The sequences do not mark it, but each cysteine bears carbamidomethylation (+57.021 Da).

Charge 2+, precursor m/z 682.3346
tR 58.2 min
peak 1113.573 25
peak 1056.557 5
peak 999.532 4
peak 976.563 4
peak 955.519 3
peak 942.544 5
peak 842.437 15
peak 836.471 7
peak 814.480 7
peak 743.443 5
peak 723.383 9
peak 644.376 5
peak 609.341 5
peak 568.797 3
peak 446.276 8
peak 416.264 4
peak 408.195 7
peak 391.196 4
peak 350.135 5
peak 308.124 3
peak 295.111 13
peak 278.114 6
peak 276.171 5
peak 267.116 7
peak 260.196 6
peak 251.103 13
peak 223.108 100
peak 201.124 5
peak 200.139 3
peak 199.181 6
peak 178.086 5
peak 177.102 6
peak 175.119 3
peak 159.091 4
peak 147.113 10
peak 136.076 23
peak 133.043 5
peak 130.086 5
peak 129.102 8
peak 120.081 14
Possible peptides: {"SYGGYLNYWIK": 0.90}
Calculated monoisotopic mass: 1362.6608 Da; Mass error: -4.5 ppm; Intensity explained: 65%; Bonds covered: 9 of 10; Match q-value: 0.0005; Protein: Basement membrane-specific heparan sulfate proteoglycan core protein (PSYICH_LOCUS13547, A0A9P0D2X8); Organism: Psylliodes chrysocephalus; Measured neutral mass: 1362.655 Da; Residues whose order the peaks leave open: S1-Y2
Peak assignments: 129.10 -> y1-H2O; 130.09 -> y1-NH3; 136.08 -> imm. Y; 147.11 -> y1; 159.09 -> imm. W; 223.11 -> a2; 251.10 -> b2; 260.20 -> y2; 278.11 -> int NY; 308.12 -> b3; 391.20 -> int YLN; 446.28 -> y3; 609.34 -> y4; 723.38 -> y5; 836.47 -> y6; 999.53 -> y7; 1056.56 -> y8; 1113.57 -> y9

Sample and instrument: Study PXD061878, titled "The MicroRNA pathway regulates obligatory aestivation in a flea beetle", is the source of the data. The sample derives from Psylliodes chrysocephalus. Conditions of this sample: material: whole body, adult females (pool of 4). The proteins underwent trypsin digestion. Acquisition: HCD on Q Exactive.